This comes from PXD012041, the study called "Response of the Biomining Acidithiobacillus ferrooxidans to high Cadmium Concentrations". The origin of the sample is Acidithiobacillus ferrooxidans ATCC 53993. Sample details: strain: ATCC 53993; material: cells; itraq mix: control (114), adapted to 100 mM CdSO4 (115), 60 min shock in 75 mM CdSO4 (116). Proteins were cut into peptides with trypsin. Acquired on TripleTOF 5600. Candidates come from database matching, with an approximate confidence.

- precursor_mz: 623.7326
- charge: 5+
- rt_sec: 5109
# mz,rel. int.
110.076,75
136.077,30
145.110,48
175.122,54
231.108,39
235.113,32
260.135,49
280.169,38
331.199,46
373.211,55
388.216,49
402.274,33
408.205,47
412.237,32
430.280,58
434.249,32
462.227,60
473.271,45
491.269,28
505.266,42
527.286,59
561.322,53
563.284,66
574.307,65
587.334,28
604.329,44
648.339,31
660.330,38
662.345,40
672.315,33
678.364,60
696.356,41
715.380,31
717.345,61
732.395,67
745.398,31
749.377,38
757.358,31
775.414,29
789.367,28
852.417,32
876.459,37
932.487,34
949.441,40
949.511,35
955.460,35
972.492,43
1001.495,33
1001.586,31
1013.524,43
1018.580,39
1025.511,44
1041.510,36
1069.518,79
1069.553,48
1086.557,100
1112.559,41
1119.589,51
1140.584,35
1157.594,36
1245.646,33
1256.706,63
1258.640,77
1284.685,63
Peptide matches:
1. (+144.10)-VSVMSTLREHALTGTETAPGNRVTGTER: 0.90
Modifications: an iTRAQ 4-plex tag on the N-terminus | Molecular formula: C126[13C]3H220N41[15N]O45S | Order taken from the database: V1-V3, T6-R8, L12-E16, P19-G20, N21-R22, G25-E27
Peak labels: [(175.122, "y1"), (462.227, "y4"), (563.284, "y5"), (662.345, "y6"), (932.487, "y8"), (1086.557, "y10"), (1157.594, "y11"), (1258.640, "y12"), (430.280, "b3"), (561.322, "b4"), (648.339, "b5"), (1018.580, "b8"), (574.307, "b9^2+"), (1284.685, "b10"), (678.364, "b11^2+"), (972.492, "y9-NH3"), (1069.553, "y10-NH3"), (1140.584, "y11-NH3"), (145.110, "tag ion")]